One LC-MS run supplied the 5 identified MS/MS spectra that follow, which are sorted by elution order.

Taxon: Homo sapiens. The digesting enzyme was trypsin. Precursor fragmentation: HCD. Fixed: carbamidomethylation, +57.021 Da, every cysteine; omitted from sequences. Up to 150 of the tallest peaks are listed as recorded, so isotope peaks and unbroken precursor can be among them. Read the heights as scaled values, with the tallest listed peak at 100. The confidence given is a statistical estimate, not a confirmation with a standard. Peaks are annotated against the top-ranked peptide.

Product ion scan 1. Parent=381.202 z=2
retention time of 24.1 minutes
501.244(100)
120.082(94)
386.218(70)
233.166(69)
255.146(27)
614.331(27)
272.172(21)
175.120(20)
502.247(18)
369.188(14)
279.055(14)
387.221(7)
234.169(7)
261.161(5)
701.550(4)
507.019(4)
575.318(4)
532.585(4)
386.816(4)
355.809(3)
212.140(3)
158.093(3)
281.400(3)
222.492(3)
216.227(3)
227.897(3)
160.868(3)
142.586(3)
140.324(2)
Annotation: 175.12: y1, 272.17: y2, 386.22: y3, 501.24: y4, 614.33: y5, 261.16: b2, 158.09: y1-NH3, 255.15: y2-NH3, 369.19: y3-NH3, 233.17: a2, 120.08: immonium F, 234.17: a2 13C, 387.22: y3 13C, 502.25: y4 13C
Sequence: FIDNPR (0.99)

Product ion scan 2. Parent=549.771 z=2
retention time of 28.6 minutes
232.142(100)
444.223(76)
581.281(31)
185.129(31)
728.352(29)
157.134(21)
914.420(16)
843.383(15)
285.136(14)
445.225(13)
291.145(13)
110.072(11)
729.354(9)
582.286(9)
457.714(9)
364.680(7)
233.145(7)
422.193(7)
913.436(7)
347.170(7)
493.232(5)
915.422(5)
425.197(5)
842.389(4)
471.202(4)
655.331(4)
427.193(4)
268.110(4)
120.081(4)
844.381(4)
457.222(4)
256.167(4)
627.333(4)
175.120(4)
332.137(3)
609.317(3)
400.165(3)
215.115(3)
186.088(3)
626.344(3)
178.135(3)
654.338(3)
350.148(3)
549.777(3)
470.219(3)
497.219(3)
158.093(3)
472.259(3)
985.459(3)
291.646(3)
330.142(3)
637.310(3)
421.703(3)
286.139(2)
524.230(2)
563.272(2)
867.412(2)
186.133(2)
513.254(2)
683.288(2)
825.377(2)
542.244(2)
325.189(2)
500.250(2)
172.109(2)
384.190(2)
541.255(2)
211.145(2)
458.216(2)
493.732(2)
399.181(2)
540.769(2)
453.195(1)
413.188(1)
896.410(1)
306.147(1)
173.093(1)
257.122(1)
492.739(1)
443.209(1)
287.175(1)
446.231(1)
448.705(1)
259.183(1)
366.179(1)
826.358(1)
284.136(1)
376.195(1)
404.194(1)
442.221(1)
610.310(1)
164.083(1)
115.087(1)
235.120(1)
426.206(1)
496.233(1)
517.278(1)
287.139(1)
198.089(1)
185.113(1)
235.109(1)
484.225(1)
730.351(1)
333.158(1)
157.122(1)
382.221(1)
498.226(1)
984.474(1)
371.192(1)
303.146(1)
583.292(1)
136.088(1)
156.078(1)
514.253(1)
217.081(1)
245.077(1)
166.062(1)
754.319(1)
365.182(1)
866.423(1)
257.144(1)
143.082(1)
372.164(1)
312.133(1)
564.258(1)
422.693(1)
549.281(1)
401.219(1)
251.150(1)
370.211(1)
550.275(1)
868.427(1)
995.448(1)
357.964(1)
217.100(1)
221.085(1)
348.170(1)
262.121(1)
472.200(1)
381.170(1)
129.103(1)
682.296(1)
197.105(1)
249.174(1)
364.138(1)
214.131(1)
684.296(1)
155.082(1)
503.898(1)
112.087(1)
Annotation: 175.12: y1, 232.14: y2, 347.17: y3, 444.22: y4, 581.28: y5, 291.15: y5++, 728.35: y6, 364.68: y6++, 843.38: y7, 422.19: y7++, 914.42: y8, 457.71: y8++, 985.46: y9, 493.23: y9++, 185.13: b2, 256.17: b3, 371.19: b4, 867.41: b8, 158.09: y1-NH3, 214.13: y2-H2O, 215.12: y2-NH3, 330.14: y3-NH3, 427.19: y4-NH3, 563.27: y5-H2O, 564.26: y5-NH3, 825.38: y7-H2O, 826.36: y7-NH3, 413.19: y7-H2O++, 896.41: y8-H2O, 448.71: y8-H2O++, 484.23: y9-H2O++, 500.25: b5-H2O, 637.31: b6-H2O, 425.20: b8-H2O++, 157.13: a2, 540.77: parent-H2O++, 541.26: parent-NH3++, 549.78: parent++, 115.09: int. AA-CO, 143.08: int. AA, 235.12: int. HP, 285.14: int. FH, 350.15: int. HPD, 400.17: int. N[Deamidated]FH, 471.20: int. AN[Deamidated]FH, 497.22: int. N[Deamidated]FHP, 110.07: immonium H, 112.09: immonium R-NH3, 120.08: immonium F, 186.13: b2 13C, 233.15: y2 13C, 286.14: int. FH 13C, 291.65: y5++ 13C, 348.17: y3 13C, 365.18: y6++ 13C, 422.69: y7++ 13C, 445.23: y4 13C, 446.23: y4 13C2, 458.22: y8++ 13C, 493.73: y9++ 13C, 498.23: int. N[Deamidated]FHP 13C, 550.28: parent++ 13C, 582.29: y5 13C, 583.29: y5 13C2, 729.35: y6 13C, 730.35: y6 13C2, 844.38: y7 13C, 915.42: y8 13C
Sequence: LAAN[Deamidated]FHPDGR (0.99)

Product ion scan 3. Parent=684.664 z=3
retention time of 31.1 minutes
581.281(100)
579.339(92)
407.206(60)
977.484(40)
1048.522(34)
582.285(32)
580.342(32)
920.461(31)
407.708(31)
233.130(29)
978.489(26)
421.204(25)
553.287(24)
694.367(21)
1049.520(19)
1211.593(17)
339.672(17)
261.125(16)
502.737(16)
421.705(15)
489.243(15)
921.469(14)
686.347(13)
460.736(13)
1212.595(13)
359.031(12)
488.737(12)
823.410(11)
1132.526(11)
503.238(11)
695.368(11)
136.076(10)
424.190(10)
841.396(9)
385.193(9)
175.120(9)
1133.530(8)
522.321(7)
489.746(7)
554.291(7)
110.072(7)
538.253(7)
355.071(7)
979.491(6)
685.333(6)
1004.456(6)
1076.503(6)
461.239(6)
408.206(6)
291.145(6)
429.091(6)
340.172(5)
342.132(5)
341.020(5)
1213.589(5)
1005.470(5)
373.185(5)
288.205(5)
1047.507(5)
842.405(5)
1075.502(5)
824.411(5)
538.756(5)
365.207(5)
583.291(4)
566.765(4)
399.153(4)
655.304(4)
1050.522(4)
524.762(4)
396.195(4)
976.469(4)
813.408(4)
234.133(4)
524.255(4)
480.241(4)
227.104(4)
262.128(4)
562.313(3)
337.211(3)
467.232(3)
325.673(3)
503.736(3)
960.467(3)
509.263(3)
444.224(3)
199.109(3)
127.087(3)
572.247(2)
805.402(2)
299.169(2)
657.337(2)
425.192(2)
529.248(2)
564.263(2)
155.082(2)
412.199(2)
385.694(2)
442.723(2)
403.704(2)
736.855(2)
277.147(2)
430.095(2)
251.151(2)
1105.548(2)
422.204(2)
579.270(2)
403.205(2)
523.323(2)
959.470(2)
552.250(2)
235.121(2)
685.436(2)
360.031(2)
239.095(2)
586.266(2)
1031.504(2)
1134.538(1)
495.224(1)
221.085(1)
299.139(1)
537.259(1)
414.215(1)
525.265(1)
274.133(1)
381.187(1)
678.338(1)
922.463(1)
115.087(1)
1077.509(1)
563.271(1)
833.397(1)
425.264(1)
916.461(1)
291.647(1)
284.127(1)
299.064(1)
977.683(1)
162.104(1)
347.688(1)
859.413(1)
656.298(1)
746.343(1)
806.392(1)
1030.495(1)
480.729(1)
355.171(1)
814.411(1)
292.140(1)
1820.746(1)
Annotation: 175.12: y1, 288.21: y2, 425.26: y3, 522.32: y4, 579.34: y5, 694.37: y6, 347.69: y6++, 823.41: y7, 920.46: y8, 460.74: y8++, 977.48: y9, 489.24: y9++, 1048.52: y10, 524.76: y10++, 1211.59: y11, 373.19: b3, 444.22: b4, 581.28: b5, 291.15: b5++, 678.34: b6, 339.67: b6++, 841.40: b7, 421.20: b7++, 1004.46: b8, 502.74: b8++, 1075.50: b9, 538.25: b9++, 1132.53: b10, 566.77: b10++, 562.31: y5-NH3, 805.40: y7-H2O, 806.39: y7-NH3, 403.21: y7-H2O++, 959.47: y9-H2O, 960.47: y9-NH3, 480.24: y9-H2O++, 480.73: y9-NH3++, 1031.50: y10-NH3, 355.17: b3-H2O, 563.27: b5-H2O, 564.26: b5-NH3, 412.20: b7-H2O++, 529.25: b9-H2O++, 553.29: a5, 813.41: a7, 976.47: a8, 1047.51: a9, 127.09: int. GP-CO, 155.08: int. GP, 199.11: int. PE-CO, 227.10: int. PE, 233.13: int. PY-CO, 235.12: int. HP, 251.15: int. HL, 261.13: int. PY, 284.13: int. GPE, 292.14: int. GPH, 342.13: int. PED, 365.21: int. RAH, 399.15: int. GPED, 424.19: int. PYY, 495.22: int. PYYA, 552.25: int. PYYAG, 110.07: immonium H, 136.08: immonium Y, 234.13: int. PY-CO 13C, 262.13: int. PY 13C, 291.65: b5++ 13C, 340.17: b6++ 13C, 421.71: b7++ 13C, 422.20: b7++ 13C2, 425.19: int. PYY 13C, 461.24: y8++ 13C, 489.75: y9++ 13C, 503.24: b8++ 13C, 503.74: b8++ 13C2, 523.32: y4 13C, 525.27: y10++ 13C, 538.76: b9++ 13C, 554.29: a5 13C, 580.34: y5 13C, 582.29: b5 13C, 583.29: b5 13C2, 695.37: y6 13C, 814.41: a7 13C, 824.41: y7 13C, 842.41: b7 13C, 921.47: y8 13C, 978.49: y9 13C, 979.49: y9 13C2, 1049.52: y10 13C, 1050.52: y10 13C2, 1076.50: b9 13C, 1077.51: b9 13C2, 1133.53: b10 13C, 1134.54: b10 13C2, 1212.60: y11 13C, 1213.59: y11 13C2
Sequence: TDRAHPYYAGPEDGPHLR (0.99)

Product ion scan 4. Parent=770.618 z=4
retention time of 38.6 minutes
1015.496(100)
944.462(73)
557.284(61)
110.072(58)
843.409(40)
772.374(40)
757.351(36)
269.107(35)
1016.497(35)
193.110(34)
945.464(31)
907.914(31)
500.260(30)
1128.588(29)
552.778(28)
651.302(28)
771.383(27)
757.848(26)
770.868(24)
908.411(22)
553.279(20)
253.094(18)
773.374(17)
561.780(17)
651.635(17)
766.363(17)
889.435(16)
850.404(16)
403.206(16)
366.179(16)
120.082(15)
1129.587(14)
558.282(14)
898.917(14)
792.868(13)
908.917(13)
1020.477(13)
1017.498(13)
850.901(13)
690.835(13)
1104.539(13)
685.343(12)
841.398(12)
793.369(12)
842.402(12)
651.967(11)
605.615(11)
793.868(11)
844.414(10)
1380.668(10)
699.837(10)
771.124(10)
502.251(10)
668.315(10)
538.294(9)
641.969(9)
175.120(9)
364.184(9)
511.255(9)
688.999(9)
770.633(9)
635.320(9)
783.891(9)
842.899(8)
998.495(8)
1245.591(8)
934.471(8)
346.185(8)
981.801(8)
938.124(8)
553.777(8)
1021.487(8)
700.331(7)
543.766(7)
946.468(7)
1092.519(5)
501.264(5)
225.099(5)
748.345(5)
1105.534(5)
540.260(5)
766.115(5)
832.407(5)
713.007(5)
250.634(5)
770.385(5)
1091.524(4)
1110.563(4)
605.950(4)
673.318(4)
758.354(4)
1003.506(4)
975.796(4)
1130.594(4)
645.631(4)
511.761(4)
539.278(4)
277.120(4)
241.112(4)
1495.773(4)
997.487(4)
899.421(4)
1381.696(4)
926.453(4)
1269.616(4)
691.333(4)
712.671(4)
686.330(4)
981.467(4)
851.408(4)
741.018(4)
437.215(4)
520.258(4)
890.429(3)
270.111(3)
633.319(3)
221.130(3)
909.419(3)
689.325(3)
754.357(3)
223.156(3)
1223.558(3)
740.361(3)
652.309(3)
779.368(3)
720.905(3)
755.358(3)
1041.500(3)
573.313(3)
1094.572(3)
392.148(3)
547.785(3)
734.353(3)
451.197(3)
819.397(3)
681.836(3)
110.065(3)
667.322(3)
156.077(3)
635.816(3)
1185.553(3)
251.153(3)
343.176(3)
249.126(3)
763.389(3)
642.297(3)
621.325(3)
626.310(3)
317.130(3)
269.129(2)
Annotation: 175.12: y1, 346.19: y4, 403.21: y5, 500.26: y6, 250.63: y6++, 557.28: y7, 685.34: y8, 343.18: y8++, 772.37: y9, 843.41: y10, 944.46: y11, 1015.50: y12, 1128.59: y13, 783.89: y17++, 841.40: y18++, 981.47: y31+++, 269.11: b2, 538.29: b4, 934.47: b10, 511.26: b11++, 561.78: b12++, 1269.62: b13, 635.32: b13++, 699.84: b14++, 757.35: b15++, 792.87: b16++, 651.30: b19+++, 689.00: b20+++, 712.67: b21+++, 540.26: y7-NH3, 668.32: y8-NH3, 754.36: y9-H2O, 926.45: y11-H2O, 997.49: y12-H2O, 1110.56: y13-H2O, 832.41: y18-H2O++, 364.18: b3-H2O, 1003.51: b11-H2O, 502.25: b11-H2O++, 1104.54: b12-H2O, 552.78: b12-H2O++, 626.31: b13-H2O++, 1380.67: b14-H2O, 690.84: b14-H2O++, 748.35: b15-H2O++, 241.11: a2, 766.12: parent-H2O++++, 766.36: parent-NH3++++, 221.13: int. TF-CO, 249.13: int. TF, 277.12: int. FE, 392.15: int. FED, 110.07: immonium H, 120.08: immonium F, 270.11: b2 13C, 501.26: y6 13C, 511.76: b11++ 13C, 553.28: b12-H2O++ 13C, 553.78: b12-H2O++ 13C2, 558.28: y7 13C, 635.82: b13++ 13C, 651.64: b19+++ 13C, 651.97: b19+++ 13C2, 691.33: b14-H2O++ 13C, 713.01: b21+++ 13C, 755.36: y9-H2O 13C, 757.85: b15++ 13C, 758.35: b15++ 13C2, 773.37: y9 13C, 793.37: b16++ 13C, 793.87: b16++ 13C2, 844.41: y10 13C, 945.46: y11 13C, 946.47: y11 13C2, 981.80: y31+++ 13C, 1016.50: y12 13C, 1017.50: y12 13C2, 1105.53: b12-H2O 13C, 1129.59: y13 13C, 1130.59: y13 13C2
Sequence: HMLRPAGGGGSTFEDAVDH[Oxidation]LATASQGPGGGGR (0.99)

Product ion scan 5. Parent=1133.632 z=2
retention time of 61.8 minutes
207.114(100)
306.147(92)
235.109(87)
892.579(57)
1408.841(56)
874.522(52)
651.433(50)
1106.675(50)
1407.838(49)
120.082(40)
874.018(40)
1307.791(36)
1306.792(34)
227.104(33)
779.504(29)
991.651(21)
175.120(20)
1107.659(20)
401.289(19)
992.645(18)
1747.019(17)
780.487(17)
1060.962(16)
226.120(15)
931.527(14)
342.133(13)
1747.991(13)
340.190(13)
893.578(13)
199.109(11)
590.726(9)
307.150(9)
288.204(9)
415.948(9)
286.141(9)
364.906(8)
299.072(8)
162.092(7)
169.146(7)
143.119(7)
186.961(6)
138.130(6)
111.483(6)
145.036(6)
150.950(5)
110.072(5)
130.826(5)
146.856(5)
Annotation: 175.12: y1, 288.20: y2, 401.29: y3, 651.43: y5, 892.58: y7, 991.65: y8, 1106.68: y9, 1306.79: y11, 1407.84: y12, 1747.02: y15, 874.02: y15++, 931.53: y16++, 235.11: b2, 306.15: b3, 207.11: a2, 199.11: int. PQ[Deamidated]-CO, 227.10: int. PQ[Deamidated], 286.14: int. AVD, 340.19: int. PQ[Deamidated]I, 342.13: int. DPQ[Deamidated], 110.07: immonium H, 120.08: immonium F, 307.15: b3 13C, 874.52: y15++ 13C, 893.58: y7 13C, 1307.79: y11 13C, 1408.84: y12 13C
Sequence: SFAVDPQ[Deamidated]ITSLDVLQHILIR (0.99)